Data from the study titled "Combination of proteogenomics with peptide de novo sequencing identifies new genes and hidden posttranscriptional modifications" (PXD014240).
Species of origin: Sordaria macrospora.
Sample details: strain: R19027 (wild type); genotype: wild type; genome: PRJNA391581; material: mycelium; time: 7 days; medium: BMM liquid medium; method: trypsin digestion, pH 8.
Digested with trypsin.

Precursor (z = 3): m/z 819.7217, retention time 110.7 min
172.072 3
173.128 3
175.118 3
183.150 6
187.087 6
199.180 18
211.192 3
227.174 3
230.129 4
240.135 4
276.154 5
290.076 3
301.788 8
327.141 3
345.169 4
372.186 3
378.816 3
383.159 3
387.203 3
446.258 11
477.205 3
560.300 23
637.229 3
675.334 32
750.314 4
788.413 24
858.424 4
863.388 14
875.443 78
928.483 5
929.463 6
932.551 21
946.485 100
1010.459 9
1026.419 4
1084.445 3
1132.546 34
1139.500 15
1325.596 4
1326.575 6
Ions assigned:
- 172.07: NG internal
- 199.18: a(2)
- 227.17: b(2)
- 276.15: y(2)
- 387.20: b(3)
- 446.26: y(4)
- 560.30: y(5)
- 675.33: y(6)
- 750.31: b(6)
- 788.41: y(7)
- 858.42: y(8)-NH3
- 863.39: b(7)
- 875.44: y(8)
- 928.48: y(9)-H2O
- 929.46: y(9)-NH3
- 946.49: y(9)
- 1010.46: b(8)
- 1132.55: y(10)
- 1139.50: b(9)
- 1325.60: b(10)
Sequence: LIC[+57.0215]ESM[+15.9949]LFEWWASLDNGLEK [secure, 99%]
Chemical formula: C111H165N25O34S2; Mass error: +1.6 ppm; Explained intensity: 80%; Precursor neutral mass: 2456.143 Da